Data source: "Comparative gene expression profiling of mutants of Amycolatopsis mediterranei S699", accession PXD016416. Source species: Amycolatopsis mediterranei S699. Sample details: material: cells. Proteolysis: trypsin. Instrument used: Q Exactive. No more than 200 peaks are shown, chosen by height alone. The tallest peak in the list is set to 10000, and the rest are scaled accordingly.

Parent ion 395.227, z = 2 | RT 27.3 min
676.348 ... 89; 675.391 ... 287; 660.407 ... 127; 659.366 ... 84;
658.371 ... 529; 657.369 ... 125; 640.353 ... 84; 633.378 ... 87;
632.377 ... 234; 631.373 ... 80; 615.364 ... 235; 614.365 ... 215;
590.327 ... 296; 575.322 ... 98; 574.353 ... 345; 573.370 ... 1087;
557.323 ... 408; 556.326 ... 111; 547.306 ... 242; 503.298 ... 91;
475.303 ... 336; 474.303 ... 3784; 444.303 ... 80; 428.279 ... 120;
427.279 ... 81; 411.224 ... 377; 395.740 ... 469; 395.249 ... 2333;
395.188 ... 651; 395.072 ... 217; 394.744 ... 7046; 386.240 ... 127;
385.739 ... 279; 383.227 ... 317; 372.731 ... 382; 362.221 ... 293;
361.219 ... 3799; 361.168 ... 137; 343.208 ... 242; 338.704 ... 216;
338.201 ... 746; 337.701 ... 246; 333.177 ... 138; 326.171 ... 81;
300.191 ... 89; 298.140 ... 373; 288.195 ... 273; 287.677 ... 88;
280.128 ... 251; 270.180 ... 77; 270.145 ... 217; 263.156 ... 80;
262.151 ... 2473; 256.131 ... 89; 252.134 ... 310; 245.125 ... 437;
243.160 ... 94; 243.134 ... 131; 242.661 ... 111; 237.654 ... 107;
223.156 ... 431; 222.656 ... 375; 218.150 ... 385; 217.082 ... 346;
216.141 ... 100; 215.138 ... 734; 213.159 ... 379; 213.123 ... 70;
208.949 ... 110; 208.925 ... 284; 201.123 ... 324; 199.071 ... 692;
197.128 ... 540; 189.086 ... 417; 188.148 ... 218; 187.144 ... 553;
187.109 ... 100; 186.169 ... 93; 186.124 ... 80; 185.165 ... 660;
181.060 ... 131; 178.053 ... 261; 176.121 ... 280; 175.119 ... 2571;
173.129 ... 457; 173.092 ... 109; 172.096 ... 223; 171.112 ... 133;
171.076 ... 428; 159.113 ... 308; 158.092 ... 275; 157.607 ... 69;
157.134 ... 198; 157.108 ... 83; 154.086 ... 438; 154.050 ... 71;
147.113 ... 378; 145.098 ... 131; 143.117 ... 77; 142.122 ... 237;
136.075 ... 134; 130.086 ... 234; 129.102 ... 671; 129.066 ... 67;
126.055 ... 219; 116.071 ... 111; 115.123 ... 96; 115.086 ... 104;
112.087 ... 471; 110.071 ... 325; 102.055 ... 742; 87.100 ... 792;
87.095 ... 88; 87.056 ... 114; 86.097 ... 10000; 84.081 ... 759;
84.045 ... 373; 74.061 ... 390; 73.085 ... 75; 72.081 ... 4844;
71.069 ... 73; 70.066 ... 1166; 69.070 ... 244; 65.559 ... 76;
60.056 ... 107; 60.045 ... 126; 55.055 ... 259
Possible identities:
* ESVLVSR: very high
Modified residues: none; Chemical formula: C33H60N10O12; Calculated mass: 788.4392 Da; Explained intensity: 54%; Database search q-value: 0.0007; Protein match: Rieske 2Fe-2S family protein (RAM_38825, A0A9R0P4S6); Position in protein: 60-66; Protein's organism: Amycolatopsis mediterranei; Measured neutral mass: 788.439 Da; Residues the ladder does not order: none
Peak labels:
60.045: S immonium
72.081: V immonium
73.085: V immonium M+1
84.045: E-H2O immonium
86.097: L/I immonium
87.100: L/I immonium M+1
102.055: a(1)+
112.087: R-NH3 immonium
157.108: y(1)-H2O+
158.092: y(1)-NH3+
159.113: internal SV-CO
175.119: y(1)+
176.121: y(1)+ M+1
185.165: internal VL-CO
186.169: internal VL-CO M+1
187.109: internal SV
189.086: a(2)+
199.071: b(2)-H2O+
213.159: internal VL
217.082: b(2)+
237.654: y(4)++
245.125: y(2)-NH3+
262.151: y(2)+
263.156: y(2)+ M+1
298.140: b(3)-H2O+
300.191: internal SVL
343.208: y(3)-H2O+
361.219: y(3)+
362.221: y(3)+ M+1
411.224: b(4)-H2O+
474.303: y(4)+
475.303: y(4)+ M+1
573.370: y(5)+
660.407: y(6)+